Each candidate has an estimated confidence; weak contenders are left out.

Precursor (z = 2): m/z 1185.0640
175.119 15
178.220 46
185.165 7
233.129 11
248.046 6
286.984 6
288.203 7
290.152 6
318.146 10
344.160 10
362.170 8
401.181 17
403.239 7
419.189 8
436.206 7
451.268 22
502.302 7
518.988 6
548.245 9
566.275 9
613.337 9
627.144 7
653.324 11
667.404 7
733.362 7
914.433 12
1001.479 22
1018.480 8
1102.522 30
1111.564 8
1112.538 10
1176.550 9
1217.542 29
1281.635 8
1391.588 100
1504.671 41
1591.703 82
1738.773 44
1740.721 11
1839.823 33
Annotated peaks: 1391.588 y11 | 1591.703 y13 | 1738.773 y14 | 1504.671 y12 | 1839.823 y15 | 1102.522 y9 | 1217.542 y10 | 451.268 y3 | 175.119 y1 | 914.433 y7 | 653.324 y5 | 344.160 int. PYT-18 | 318.146 int. GPY | 613.337 b6-18 | 1176.550 precursor-17^2+ | 362.170 int. PYT | 419.189 int. GPYT | 185.165 a2 | 288.203 y2
Candidates, best first:
1. VLGPYTFSIC[Propionamide]DTSNFSDYIR, strong
PTMs: propionamide on C10; Elemental formula: C107H157N25O34S; Calculated monoisotopic mass: 2368.1045 Da; Precursor mass error: +3.8 ppm; Bond coverage: 12 of 19; Protein: Ubiquitin-like modifier-activating enzyme 1 (UBA1, P22314); Residues: 269-288; Taxon: Homo sapiens; Precursor neutral mass: 2368.113 Da; Stretches of unproven order: V1-Y5, T12-S13, N14-F15, S16-D17

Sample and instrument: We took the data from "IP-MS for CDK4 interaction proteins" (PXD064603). This one is from Homo sapiens. Flag immunoprecipitation-mass spectrometry was used to find proteins that interact with CDK4, seeking deubiquitinases that control CDK4 stability. HEK-293T cells were transfected with Flag-tagged CDK4 or an empty Flag vector and the anti-Flag pull-downs were compared. Experimental condition: strain: HEK-293T; material: cells; genotype: Flag-CDK4 overexpression; treatment: anti-Flag immunoprecipitation; time: 48 h after transfection; extract: Flag M2-agarose pull-down, SDS-PAGE. The proteins had been digested by trypsin. Precursors were fragmented using HCD; instrument: Orbitrap Fusion Lumos.